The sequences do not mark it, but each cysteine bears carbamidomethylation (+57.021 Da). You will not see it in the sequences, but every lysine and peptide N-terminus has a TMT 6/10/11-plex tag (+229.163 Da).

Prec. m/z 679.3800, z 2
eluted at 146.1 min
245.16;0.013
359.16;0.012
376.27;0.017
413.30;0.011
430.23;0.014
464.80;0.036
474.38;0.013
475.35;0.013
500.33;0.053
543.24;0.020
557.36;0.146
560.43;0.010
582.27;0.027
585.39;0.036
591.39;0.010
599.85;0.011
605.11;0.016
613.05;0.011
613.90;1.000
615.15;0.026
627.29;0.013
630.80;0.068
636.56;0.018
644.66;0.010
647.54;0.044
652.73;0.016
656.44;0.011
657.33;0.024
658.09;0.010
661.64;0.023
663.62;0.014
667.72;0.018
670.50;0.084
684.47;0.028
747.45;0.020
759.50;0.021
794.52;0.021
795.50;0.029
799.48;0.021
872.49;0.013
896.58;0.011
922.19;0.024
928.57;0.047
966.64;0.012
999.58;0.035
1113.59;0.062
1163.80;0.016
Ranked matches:
  NIQVDEANLL, 0.99
PTMs: only the fixed ones; Elemental formula: C56[13C]4H101N14[15N]O20; Theoretical neutral mass: 1356.7452 Da; Matched intensity: 22%; Bond coverage: 6 of 9; Measured neutral mass: 1356.745 Da; Peptide ends: one end was not made by the enzyme; Stretches of unproven order: N1-Q3
Fragment assignments: 557.36: a3 | 670.50: parent-H2O++ | 1113.59: b8 | 928.57: b6 | 585.39: b3 | 999.58: b7 | 684.47: b4 | 657.33: y6-NH3 | 799.48: b5

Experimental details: Sample species: Homo sapiens. The peptides come from proteins digested with trypsin. These are CID spectra acquired on Orbitrap Fusion Lumos. Fragment tolerance: 0.5 m/z.